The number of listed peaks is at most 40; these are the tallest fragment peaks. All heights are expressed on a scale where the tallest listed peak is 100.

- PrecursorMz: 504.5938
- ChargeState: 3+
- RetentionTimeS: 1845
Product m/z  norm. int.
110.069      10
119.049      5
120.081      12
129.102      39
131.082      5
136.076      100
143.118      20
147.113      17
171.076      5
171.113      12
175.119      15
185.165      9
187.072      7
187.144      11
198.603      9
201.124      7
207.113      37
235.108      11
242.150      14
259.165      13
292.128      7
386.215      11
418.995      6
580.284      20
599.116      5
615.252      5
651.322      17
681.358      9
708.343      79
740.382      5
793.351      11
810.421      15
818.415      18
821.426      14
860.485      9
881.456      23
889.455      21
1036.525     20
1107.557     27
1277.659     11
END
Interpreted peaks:
- 147.11: y1
- 681.36: y5
- 818.42: y6
- 889.46: y7
- 1036.53: y8
- 1107.56: y9
- 1277.66: y11
- 235.11: b2
- 292.13: b3
- 129.10: y1-18
- 207.11: a2
- 143.12: internal GI-28
- 171.11: internal GI
- 242.15: internal AGI
- 110.07: immonium H
- 120.08: immonium F
- 136.08: immonium Y
Candidates:
1) YAGIAFAHENYKK, 0.99
Molecular formula: C71H102N18O19
Precursor mass error: +1.8 ppm
Intensity explained: 56%
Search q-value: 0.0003
Source protein: Isoamylase (FUT82_11675, A0A0B7GW60)
Protein positions: 60-72
Order not fixed by the main ion series: Y1-A2, E9-K12

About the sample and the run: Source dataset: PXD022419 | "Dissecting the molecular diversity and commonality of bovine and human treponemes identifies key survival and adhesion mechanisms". Experimental condition: organism: Treponema phagedenis; material: cell pellet. The proteins were cleaved with trypsin. Mass spectrometer used: Q Exactive.